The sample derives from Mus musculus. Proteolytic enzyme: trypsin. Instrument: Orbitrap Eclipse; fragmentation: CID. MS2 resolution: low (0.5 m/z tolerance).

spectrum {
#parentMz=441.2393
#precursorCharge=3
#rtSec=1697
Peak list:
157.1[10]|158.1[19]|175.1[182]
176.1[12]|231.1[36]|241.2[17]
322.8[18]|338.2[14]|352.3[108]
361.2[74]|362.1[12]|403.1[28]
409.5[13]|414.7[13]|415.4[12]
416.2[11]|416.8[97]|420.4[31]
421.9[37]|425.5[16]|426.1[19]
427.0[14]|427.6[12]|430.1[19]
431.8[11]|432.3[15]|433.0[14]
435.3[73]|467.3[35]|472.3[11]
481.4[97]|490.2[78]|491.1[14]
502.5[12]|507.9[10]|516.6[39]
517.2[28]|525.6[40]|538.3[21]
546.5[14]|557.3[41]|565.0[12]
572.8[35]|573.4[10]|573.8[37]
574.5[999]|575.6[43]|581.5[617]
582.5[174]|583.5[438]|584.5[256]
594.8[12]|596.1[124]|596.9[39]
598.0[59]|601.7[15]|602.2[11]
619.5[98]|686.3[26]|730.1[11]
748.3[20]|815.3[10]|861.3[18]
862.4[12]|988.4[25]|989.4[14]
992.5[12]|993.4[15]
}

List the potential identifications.
(tmtpro)-RLEEEADR [0.99]

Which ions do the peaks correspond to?
y1 = 175.1, b1^2+ = 231.1, b3^2+ = 352.3, y3 = 361.2, y3 isotope = 362.1, b4^2+ = 416.8, precursor-H2O^3+ = 435.3, b5^2+ = 481.4, y4 = 490.2, y4 isotope = 491.1, b2-NH3 = 557.3, b7^2+ = 574.5, b3-NH3 = 686.3, y6 = 748.3

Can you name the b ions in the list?
b1, b3, b4, b5 and b7.

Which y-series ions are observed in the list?
y1, y3, y4 and y6.

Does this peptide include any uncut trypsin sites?
Yes; the enzyme missed 1, after R1.